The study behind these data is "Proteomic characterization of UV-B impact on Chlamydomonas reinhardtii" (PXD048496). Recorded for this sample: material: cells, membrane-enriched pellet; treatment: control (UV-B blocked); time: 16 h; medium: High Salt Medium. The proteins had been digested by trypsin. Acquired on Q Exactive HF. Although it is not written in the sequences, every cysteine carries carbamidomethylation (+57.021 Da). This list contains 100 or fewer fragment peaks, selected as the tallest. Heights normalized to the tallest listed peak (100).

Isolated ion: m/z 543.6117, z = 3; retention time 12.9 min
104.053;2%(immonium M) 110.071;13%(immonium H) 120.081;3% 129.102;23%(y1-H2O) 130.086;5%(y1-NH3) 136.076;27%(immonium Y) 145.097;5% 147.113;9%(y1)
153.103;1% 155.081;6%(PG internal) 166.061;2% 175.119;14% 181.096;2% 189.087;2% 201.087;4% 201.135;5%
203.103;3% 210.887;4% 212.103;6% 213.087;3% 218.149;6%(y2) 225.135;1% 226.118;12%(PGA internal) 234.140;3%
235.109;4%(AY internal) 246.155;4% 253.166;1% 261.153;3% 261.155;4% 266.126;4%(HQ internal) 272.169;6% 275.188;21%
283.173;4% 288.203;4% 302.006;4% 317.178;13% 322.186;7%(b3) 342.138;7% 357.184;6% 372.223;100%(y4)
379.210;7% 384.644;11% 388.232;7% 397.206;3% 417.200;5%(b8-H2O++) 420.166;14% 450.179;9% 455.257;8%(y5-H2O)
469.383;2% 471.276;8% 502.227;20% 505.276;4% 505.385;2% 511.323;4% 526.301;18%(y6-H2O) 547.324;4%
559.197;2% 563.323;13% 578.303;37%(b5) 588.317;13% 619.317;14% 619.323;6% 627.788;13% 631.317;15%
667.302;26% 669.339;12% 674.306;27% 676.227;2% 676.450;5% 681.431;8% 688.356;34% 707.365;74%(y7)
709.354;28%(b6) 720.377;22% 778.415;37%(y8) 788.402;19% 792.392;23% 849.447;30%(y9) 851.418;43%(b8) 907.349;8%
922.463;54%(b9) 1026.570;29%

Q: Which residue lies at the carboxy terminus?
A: Lysine (K).

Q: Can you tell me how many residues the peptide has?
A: Residue count: 16.

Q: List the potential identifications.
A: IAHQQMAAAYATPGAK (0.99)

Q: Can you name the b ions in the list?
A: b3, b5, b6, b8 and b9.

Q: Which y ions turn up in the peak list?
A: y1, y2, y4, y7, y8 and y9.